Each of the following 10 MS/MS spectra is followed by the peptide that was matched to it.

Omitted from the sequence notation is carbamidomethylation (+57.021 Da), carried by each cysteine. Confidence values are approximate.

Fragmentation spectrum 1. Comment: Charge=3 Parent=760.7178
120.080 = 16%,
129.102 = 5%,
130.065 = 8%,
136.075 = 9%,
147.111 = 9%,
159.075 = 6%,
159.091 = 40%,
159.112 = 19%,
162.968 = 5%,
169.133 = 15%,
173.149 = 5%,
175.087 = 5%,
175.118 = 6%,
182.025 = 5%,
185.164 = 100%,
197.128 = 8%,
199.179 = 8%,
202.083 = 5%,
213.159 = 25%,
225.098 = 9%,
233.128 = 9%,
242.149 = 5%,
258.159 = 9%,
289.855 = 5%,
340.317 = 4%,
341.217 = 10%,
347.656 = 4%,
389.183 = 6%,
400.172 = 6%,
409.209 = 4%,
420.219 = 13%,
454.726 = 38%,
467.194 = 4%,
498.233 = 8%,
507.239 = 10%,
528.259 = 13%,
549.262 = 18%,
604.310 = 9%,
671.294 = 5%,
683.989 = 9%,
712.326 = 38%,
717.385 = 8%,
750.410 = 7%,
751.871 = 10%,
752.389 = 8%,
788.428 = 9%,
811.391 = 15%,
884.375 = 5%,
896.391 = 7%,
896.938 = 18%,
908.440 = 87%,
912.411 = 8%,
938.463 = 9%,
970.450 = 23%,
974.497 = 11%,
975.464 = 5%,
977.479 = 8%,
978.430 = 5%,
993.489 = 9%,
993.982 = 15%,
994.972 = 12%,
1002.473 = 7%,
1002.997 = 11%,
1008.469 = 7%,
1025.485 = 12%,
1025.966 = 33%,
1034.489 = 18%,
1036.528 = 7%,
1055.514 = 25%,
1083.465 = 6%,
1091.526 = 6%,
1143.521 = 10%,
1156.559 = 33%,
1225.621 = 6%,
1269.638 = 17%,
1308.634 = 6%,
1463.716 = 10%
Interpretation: VIQM[+15.9949]DTLGHLTFPVYETSGR (prob. 0.99)
Peak assignments: 120.080 -> Imm-F, 136.075 -> Imm-Y, 169.133 -> internal-PV-CO, 175.118 -> y1+, 185.164 -> a2+, 197.128 -> internal-PV, 213.159 -> b2+, 242.149 -> internal-IQ, 341.217 -> b3+, 347.656 -> y6-H2O++, 389.183 -> internal-IQM[+15.9949], 420.219 -> y4+, 454.726 -> y8++, 528.259 -> y9++, 549.262 -> y5+, 604.310 -> b11-H2O++, 712.326 -> y6+, 811.391 -> y7+, 896.938 -> y16++, 908.440 -> y8+, 1025.485 -> y18-H2O++, 1025.966 -> y18-NH3++, 1034.489 -> y18++, 1055.514 -> y9+, 1156.559 -> y10+, 1225.621 -> b11+, 1269.638 -> y11+, 1463.716 -> y13+

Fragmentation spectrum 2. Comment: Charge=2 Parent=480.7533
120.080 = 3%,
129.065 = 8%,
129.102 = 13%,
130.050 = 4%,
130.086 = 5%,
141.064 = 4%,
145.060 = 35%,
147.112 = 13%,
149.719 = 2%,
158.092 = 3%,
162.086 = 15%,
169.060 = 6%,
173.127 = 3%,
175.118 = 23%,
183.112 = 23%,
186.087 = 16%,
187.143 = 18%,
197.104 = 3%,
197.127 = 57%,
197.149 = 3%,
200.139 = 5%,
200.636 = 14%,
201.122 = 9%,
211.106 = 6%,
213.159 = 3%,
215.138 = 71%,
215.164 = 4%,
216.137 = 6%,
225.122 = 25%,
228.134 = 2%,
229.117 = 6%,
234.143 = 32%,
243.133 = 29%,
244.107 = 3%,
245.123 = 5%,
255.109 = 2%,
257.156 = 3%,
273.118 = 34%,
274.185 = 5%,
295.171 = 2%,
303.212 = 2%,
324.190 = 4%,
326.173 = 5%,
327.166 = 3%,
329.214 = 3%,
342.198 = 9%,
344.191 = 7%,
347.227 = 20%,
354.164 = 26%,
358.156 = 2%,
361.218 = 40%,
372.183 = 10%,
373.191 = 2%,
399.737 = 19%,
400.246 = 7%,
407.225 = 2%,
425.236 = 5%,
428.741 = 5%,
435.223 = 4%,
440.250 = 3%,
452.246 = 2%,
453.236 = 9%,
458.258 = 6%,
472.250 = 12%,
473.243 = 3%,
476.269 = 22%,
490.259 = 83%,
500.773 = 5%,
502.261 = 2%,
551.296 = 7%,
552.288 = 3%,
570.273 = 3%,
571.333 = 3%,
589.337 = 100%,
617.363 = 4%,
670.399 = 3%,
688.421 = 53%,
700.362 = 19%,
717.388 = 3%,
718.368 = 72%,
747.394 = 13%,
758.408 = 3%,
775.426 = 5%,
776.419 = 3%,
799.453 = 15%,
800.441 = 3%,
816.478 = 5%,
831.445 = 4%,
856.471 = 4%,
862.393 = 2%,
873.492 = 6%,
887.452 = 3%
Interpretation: ELEVESVR (prob. 0.99)
Peak assignments: 158.092 -> y1-NH3+, 175.118 -> y1+, 201.122 -> internal-EV-CO, 211.106 -> internal-EV-H2O, 215.138 -> a2+, 225.122 -> b2-H2O+, 229.117 -> internal-EV, 243.133 -> b2+, 257.156 -> y2-NH3+, 274.185 -> y2+, 295.171 -> y5++, 324.190 -> internal-LEV-H2O, 342.198 -> internal-LEV, 344.191 -> y3-NH3+, 354.164 -> b3-H2O+, 358.156 -> internal-EVE, 361.218 -> y3+, 407.225 -> y7-H2O++, 453.236 -> b4-H2O+, 472.250 -> y4-H2O+, 490.259 -> y4+, 700.362 -> y6-H2O+, 718.368 -> y6+, 831.445 -> y7+

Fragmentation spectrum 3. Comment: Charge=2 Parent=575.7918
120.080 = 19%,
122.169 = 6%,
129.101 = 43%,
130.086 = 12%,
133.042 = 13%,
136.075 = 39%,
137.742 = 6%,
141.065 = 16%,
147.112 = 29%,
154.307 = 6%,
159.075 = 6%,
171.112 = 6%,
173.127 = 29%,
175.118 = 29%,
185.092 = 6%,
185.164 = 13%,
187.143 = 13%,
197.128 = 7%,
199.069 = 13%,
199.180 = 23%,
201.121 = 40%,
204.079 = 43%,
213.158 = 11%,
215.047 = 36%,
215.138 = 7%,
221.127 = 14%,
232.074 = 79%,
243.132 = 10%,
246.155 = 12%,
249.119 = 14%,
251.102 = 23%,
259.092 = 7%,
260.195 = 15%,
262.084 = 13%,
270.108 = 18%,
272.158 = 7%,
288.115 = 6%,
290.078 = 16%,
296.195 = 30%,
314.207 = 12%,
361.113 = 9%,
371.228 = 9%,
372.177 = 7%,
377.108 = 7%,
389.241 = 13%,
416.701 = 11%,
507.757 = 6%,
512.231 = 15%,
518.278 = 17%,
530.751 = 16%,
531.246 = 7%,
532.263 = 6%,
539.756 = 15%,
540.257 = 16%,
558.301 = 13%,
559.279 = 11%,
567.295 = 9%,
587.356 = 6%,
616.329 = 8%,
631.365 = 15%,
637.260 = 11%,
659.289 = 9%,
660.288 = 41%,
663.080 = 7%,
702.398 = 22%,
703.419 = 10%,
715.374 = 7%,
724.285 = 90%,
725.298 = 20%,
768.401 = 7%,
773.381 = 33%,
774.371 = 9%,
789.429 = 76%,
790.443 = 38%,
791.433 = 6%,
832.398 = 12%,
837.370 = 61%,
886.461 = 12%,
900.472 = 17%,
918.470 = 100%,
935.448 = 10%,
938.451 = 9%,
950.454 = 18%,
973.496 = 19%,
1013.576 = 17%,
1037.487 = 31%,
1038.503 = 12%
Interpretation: ISIISM[+15.9949]DEAR (prob. 0.99)
Peak assignments: 173.127 -> a2+, 175.118 -> y1+, 201.121 -> b2+, 246.155 -> y2+, 296.195 -> b3-H2O+, 314.207 -> b3+, 637.260 -> y5+, 660.288 -> y6-CH4SO+, 724.285 -> y6+, 837.370 -> y7+, 886.461 -> y8-CH4SO+, 950.454 -> y8+, 1037.487 -> y9+

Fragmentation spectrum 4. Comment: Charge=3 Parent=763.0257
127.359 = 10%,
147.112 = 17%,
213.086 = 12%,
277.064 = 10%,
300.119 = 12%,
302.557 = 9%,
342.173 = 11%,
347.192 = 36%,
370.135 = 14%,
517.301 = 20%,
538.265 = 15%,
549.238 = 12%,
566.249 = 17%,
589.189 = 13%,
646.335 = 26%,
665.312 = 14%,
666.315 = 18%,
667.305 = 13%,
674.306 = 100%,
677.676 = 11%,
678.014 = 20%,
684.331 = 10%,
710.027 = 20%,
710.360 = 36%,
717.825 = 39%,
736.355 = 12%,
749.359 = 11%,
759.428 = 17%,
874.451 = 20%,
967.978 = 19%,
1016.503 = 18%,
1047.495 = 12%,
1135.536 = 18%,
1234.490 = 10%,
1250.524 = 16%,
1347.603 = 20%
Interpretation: ESNGPVVVASPDGGM[+15.9949]DIEAVAEK (prob. 0.90)
Peak assignments: 147.112 -> y1+, 213.086 -> internal-PD, 300.119 -> internal-SPD, 347.192 -> y3+, 370.135 -> b4-H2O+, 517.301 -> y5+, 566.249 -> b6-H2O+, 589.189 -> internal-PDGGM[+15.9949]D, 646.335 -> y6+, 665.312 -> b7-H2O+, 666.315 -> b7-NH3+, 674.306 -> y13++, 717.825 -> y14++, 759.428 -> y7+, 874.451 -> y8+, 1135.536 -> y11+, 1347.603 -> y13+

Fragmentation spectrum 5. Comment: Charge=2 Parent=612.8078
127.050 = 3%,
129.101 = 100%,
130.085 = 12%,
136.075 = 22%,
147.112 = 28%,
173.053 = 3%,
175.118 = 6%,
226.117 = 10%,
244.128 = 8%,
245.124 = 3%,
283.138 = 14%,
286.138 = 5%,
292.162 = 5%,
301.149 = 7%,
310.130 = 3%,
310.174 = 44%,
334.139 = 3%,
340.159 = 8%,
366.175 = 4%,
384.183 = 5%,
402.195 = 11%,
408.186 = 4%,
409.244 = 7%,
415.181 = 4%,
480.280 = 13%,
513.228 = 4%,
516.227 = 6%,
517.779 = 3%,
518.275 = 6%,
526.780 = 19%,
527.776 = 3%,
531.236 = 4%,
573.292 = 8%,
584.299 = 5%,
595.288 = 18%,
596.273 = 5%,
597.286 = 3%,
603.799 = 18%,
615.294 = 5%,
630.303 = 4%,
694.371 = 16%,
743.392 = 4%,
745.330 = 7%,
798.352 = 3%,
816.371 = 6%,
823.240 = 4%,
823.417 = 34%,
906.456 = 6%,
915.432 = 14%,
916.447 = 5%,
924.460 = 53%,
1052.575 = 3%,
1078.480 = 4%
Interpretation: GDKTEVDAVYK (prob. 0.99)
Peak assignments: 129.101 -> y1-H2O+, 130.085 -> y1-NH3+, 136.075 -> Imm-Y, 147.112 -> y1+, 173.053 -> b2+, 244.128 -> internal-DK, 283.138 -> b3-H2O+, 286.138 -> internal-VDA, 292.162 -> y2-H2O+, 301.149 -> b3+, 310.174 -> y2+, 384.183 -> b4-H2O+, 402.195 -> b4+, 409.244 -> y3+, 415.181 -> internal-EVDA, 480.280 -> y4+, 513.228 -> b5-H2O+, 517.779 -> y9-H2O++, 518.275 -> y9-NH3++, 526.780 -> y9++, 531.236 -> b5+, 584.299 -> y10++, 603.799 -> precursor-H2O++, 630.303 -> b6+, 694.371 -> y6+, 745.330 -> b7+, 798.352 -> b8-H2O+, 816.371 -> b8+, 823.417 -> y7+, 906.456 -> y8-H2O+, 915.432 -> b9+, 924.460 -> y8+, 1078.480 -> b10+

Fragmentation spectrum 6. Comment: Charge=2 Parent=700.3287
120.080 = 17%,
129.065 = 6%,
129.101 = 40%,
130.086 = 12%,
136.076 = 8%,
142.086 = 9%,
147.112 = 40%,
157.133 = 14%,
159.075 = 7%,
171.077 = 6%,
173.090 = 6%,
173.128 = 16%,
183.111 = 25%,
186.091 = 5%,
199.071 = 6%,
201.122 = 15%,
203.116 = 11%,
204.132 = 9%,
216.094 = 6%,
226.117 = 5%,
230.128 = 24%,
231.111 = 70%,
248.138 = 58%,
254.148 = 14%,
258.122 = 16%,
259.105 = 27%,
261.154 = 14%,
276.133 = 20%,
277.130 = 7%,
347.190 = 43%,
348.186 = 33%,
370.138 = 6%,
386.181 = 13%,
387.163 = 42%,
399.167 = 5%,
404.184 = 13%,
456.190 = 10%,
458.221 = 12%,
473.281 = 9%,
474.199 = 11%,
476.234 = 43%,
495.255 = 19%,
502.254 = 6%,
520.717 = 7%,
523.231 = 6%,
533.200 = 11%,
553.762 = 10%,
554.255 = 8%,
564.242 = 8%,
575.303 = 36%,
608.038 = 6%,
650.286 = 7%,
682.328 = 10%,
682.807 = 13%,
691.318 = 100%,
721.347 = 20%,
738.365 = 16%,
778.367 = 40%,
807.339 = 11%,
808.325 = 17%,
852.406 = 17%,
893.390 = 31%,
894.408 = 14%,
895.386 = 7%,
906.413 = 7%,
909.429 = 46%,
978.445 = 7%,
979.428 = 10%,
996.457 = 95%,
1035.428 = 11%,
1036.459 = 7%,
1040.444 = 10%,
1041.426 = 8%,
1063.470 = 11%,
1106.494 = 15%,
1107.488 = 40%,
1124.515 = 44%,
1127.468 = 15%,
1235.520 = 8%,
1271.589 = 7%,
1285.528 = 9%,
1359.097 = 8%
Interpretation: QFQSGNYVEAEK (prob. 0.99)
Peak assignments: 120.080 -> Imm-F, 129.101 -> y1-H2O+, 130.086 -> y1-NH3+, 136.076 -> Imm-Y, 147.112 -> y1+, 248.138 -> a2+, 258.122 -> b2-H2O+, 259.105 -> b2-NH3+, 276.133 -> b2+, 347.190 -> y3+, 386.181 -> b3-H2O+, 387.163 -> b3-NH3+, 458.221 -> y4-H2O+, 474.199 -> b4-NH3+, 476.234 -> y4+, 553.762 -> y10-H2O++, 554.255 -> y10-NH3++, 575.303 -> y5+, 691.318 -> precursor-H2O++, 721.347 -> y6-NH3+, 738.365 -> y6+, 807.339 -> b7-H2O+, 808.325 -> b7-NH3+, 852.406 -> y7+, 906.413 -> b8-H2O+, 909.429 -> y8+, 978.445 -> y9-H2O+, 979.428 -> y9-NH3+, 996.457 -> y9+, 1106.494 -> b10-H2O+, 1235.520 -> b11-H2O+, 1271.589 -> y11+

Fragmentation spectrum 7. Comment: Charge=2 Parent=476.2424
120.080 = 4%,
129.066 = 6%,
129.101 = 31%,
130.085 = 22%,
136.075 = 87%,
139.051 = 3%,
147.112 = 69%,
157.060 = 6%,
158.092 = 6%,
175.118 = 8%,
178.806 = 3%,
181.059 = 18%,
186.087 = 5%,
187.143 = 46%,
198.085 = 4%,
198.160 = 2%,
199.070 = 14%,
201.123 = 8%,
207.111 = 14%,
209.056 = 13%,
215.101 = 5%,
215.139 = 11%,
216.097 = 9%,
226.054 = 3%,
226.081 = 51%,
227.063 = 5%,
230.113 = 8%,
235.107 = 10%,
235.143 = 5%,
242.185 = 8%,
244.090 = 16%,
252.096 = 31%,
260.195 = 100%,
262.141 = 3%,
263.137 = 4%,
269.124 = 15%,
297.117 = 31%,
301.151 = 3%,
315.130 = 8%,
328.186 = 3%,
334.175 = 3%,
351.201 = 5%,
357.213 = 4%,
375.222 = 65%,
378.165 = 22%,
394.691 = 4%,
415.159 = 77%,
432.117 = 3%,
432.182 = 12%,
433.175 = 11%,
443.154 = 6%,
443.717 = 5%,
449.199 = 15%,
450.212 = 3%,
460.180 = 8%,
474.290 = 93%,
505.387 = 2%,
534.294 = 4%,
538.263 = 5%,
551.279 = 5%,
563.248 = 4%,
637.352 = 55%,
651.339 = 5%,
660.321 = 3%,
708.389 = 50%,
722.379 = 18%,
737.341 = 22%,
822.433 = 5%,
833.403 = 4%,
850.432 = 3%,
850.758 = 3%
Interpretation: ENAYVDIK (prob. 0.99)
Peak assignments: 129.101 -> y1-H2O+, 130.085 -> y1-NH3+, 136.075 -> Imm-Y, 147.112 -> y1+, 158.092 -> internal-NA-CO, 186.087 -> internal-NA, 207.111 -> internal-AY-CO, 215.101 -> internal-VD, 216.097 -> a2+, 226.081 -> b2-H2O+, 227.063 -> b2-NH3+, 235.107 -> internal-AY, 235.143 -> internal-YV-CO, 242.185 -> y2-H2O+, 244.090 -> b2+, 260.195 -> y2+, 263.137 -> internal-YV, 297.117 -> b3-H2O+, 315.130 -> b3+, 328.186 -> internal-VDI, 334.175 -> internal-AYV, 357.213 -> y3-H2O+, 375.222 -> y3+, 378.165 -> internal-YVD, 449.199 -> internal-AYVD, 460.180 -> b4-H2O+, 474.290 -> y4+, 637.352 -> y5+, 708.389 -> y6+, 822.433 -> y7+

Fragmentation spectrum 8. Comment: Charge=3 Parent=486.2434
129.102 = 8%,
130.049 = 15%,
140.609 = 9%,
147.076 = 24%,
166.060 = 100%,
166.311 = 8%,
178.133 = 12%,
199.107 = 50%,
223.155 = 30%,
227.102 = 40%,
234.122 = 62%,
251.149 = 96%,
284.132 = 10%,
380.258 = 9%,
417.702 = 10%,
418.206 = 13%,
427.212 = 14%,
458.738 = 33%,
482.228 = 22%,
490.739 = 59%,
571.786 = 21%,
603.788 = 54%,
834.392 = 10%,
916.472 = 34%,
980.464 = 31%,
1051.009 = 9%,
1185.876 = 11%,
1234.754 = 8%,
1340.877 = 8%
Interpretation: IHPEPAM[+15.9949]RPQHQ (prob. 0.90)
Peak assignments: 130.049 -> y1-NH3+, 147.076 -> y1+, 199.107 -> internal-PE-CO, 223.155 -> a2+, 227.102 -> internal-PE, 251.149 -> b2+, 284.132 -> y2+, 458.738 -> y8-CH4SO++, 482.228 -> y8-NH3++, 490.739 -> y8++, 571.786 -> y10-CH4SO++, 603.788 -> y10++, 916.472 -> y8-CH4SO+, 980.464 -> y8+

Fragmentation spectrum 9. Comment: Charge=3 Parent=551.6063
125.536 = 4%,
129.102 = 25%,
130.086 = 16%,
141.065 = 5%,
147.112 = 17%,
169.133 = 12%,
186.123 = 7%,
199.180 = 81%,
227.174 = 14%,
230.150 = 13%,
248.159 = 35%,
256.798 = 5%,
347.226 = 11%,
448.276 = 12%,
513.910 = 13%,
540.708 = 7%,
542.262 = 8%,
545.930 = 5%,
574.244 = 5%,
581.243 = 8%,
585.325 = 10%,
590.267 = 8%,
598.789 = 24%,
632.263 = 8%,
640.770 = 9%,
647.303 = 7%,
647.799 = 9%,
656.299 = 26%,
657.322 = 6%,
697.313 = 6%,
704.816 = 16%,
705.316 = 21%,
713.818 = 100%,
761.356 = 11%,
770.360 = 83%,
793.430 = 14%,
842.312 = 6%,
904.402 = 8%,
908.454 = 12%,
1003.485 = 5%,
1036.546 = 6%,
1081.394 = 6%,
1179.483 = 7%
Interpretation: ILDDCKDHAHTVTK (prob. 0.99)
Peak assignments: 129.102 -> y1-H2O+, 130.086 -> y1-NH3+, 147.112 -> y1+, 199.180 -> a2+, 227.174 -> b2+, 230.150 -> y2-H2O+, 248.159 -> y2+, 347.226 -> y3+, 448.276 -> y4+, 513.910 -> y13+++, 545.930 -> precursor-NH3+++, 585.325 -> y5+, 598.789 -> y10++, 647.303 -> y11-H2O++, 647.799 -> y11-NH3++, 656.299 -> y11++, 704.816 -> y12-H2O++, 705.316 -> y12-H2O++ M+1, 713.818 -> y12++, 761.356 -> y13-H2O++, 770.360 -> y13++, 793.430 -> y7+, 908.454 -> y8+, 1036.546 -> y9+

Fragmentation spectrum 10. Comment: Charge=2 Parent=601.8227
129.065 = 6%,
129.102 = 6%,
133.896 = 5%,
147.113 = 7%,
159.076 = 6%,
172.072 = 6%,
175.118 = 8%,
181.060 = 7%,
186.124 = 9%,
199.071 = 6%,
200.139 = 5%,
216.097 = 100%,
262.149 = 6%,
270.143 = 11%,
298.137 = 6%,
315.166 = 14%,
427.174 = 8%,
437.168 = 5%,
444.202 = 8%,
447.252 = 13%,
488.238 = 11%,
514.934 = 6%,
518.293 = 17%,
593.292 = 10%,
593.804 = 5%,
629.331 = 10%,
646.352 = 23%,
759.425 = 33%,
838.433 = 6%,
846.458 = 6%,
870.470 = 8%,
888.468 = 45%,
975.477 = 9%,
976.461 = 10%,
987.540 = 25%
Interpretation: TNVELQASNVK (prob. 0.99)
Peak assignments: 129.102 -> y1-H2O+, 147.113 -> y1+, 159.076 -> internal-AS, 199.071 -> b2-NH3+, 216.097 -> b2+, 298.137 -> b3-NH3+, 315.166 -> b3+, 427.174 -> b4-NH3+, 444.202 -> b4+, 447.252 -> y4+, 518.293 -> y5+, 629.331 -> y6-NH3+, 646.352 -> y6+, 759.425 -> y7+, 870.470 -> y8-H2O+, 888.468 -> y8+, 987.540 -> y9+

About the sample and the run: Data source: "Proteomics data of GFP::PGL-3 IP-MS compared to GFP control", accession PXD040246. The sample was sourced from Caenorhabditis elegans. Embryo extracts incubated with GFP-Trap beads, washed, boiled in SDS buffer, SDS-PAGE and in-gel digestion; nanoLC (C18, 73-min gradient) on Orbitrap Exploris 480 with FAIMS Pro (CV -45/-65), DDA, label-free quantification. The sample: material: embryos; treatment: heat stress (26 °C); extract: GFP-Trap immunoprecipitation. The digestion used trypsin. Instrument: Orbitrap Exploris 480; fragmentation: HCD.